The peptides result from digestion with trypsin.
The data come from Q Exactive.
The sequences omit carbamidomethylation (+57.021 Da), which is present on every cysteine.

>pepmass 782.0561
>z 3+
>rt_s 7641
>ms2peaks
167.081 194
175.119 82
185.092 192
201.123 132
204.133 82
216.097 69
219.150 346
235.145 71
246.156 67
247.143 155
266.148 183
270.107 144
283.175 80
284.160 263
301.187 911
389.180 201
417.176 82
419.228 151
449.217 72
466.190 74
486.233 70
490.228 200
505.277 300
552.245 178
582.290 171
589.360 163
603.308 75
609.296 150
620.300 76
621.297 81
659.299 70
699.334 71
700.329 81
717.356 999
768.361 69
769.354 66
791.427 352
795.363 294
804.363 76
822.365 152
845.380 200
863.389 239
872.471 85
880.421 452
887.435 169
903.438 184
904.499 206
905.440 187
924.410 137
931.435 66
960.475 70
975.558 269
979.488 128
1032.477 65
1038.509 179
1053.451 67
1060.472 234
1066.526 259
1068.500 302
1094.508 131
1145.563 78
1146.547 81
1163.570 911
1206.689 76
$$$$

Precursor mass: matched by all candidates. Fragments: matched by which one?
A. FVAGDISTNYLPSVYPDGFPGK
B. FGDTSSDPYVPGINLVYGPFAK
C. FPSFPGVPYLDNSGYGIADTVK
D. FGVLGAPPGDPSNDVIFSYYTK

Answer: A
Series b and y, matched ions: 15 for A, 0 for B, 1 for C and 1 for D.

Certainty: 99%
Labelled peaks: 167.081 internal-PS-H2O, 185.092 internal-PS, 201.123 internal-IS, 204.133 y2, 216.097 internal-TN, 219.150 a2, 247.143 b2, 270.107 internal-PDG, 283.175 y3-H2O, 284.160 y3-NH3, 301.187 y3, 417.176 internal-PDGF, 466.190 internal-STNY, 490.228 b5, 505.277 y5, 582.290 y11^2, 603.308 b6, 620.300 y6, 659.299 internal-PSVYPD, 700.329 y7-NH3, 717.356 y7, 863.389 y8-NH3, 880.421 y8, 887.435 b9-H2O, 905.440 b9, 979.488 y9, 1066.526 y10, 1068.500 b10, 1145.563 y11-H2O, 1146.547 y11-NH3, 1163.570 y11